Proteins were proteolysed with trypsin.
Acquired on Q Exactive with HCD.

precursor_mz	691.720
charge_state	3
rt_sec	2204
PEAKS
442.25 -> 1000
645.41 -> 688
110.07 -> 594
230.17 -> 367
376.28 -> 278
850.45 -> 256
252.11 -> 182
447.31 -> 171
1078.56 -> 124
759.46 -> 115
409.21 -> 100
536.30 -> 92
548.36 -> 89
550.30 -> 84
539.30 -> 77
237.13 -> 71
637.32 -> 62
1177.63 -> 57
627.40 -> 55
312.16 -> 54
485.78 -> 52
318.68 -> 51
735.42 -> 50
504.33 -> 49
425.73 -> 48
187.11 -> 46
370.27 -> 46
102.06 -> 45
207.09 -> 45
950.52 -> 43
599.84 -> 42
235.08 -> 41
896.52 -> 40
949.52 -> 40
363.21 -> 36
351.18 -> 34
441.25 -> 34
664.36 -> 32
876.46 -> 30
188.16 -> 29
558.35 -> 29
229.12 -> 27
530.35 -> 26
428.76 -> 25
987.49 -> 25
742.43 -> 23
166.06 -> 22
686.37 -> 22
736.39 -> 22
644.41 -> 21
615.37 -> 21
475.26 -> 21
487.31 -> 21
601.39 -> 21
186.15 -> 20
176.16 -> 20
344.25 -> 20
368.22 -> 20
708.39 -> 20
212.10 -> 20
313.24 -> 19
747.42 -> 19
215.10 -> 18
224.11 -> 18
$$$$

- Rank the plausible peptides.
  [TMT6plex]-PDPPVDVEVHNPTAK[TMT6plex], probability 99%

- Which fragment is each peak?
  102.06 is imm E | 110.07 is imm H | 187.11 is int VD-CO | 212.10 is int NP | 215.10 is int VD | 224.11 is int HN-CO | 229.12 is int VE | 230.17 is cleaved tag | 237.13 is int VH | 252.11 is int HN | 312.16 is int PVD | 351.18 is int VHN | 376.28 is y1 | 409.21 is int DPPV | 442.25 is b2 | 447.31 is y2 | 530.35 is y3-H2O | 539.30 is b3 | 548.36 is y3 | 627.40 is y4-H2O | 637.32 is int PPVDVE | 645.41 is y4 | 735.42 is b5 | 742.43 is y5-NH3 | 759.46 is y5 | 850.45 is b6 | 896.52 is y6 | 949.52 is b7 | 950.52 is b7 isotope | 1078.56 is b8 | 1177.63 is b9

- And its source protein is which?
  Titin (Ttn, A2ASS6), residues 16369 to 16383.

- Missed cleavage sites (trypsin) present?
  The peptide contains none.

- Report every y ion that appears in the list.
  y1, y2, y3, y4, y5 and y6.